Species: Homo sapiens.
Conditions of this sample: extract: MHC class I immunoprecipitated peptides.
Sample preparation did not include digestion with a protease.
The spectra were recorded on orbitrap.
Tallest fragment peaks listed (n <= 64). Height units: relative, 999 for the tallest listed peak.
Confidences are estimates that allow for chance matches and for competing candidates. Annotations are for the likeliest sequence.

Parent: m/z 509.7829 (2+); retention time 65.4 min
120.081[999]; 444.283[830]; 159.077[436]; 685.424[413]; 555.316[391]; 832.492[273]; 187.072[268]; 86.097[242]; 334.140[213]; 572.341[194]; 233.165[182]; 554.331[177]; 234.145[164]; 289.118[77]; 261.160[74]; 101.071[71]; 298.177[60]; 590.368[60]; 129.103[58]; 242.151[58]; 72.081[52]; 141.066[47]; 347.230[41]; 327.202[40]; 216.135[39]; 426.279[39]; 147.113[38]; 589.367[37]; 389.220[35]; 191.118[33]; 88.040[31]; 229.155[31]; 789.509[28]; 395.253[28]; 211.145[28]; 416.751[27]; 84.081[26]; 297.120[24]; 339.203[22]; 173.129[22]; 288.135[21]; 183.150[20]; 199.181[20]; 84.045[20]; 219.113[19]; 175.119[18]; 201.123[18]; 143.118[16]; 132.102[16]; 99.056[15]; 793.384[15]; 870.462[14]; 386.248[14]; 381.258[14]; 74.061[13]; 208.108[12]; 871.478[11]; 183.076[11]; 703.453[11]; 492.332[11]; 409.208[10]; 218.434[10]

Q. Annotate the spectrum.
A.
  147.113 y1
  234.145 y2
  347.230 y3
  444.283 y4
  572.341 y5
  685.424 y6
  832.492 y7
  416.751 y7++
  187.072 b2
  334.140 b3
  129.103 y1-H2O
  216.135 y2-H2O
  554.331 y5-H2O
  555.316 y5-NH3
  88.040 a1
  159.077 a2
  173.129 int. LS-CO
  183.150 int. PL-CO
  191.118 int. AF-CO
  201.123 int. LS
  211.145 int. PL
  219.113 int. AF
  233.165 int. FL-CO
  242.151 int. LQ
  261.160 int. FL
  298.177 int. PLS
  339.203 int. LQP
  389.220 int. FLQ
  84.045 Q-NH3 immonium
  84.081 K-NH3 immonium
  86.097 L/I immonium
  101.071 Q immonium
  120.081 F immonium

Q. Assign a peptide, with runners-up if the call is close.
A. DAFLQPLSK
Chance of being right: 99%

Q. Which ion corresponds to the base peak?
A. At m/z 120.081: F immonium, corresponding to the immonium ion of phenylalanine.

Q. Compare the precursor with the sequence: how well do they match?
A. Compared with the calculated m/z (509.7820), the error amounts to +1.7 ppm.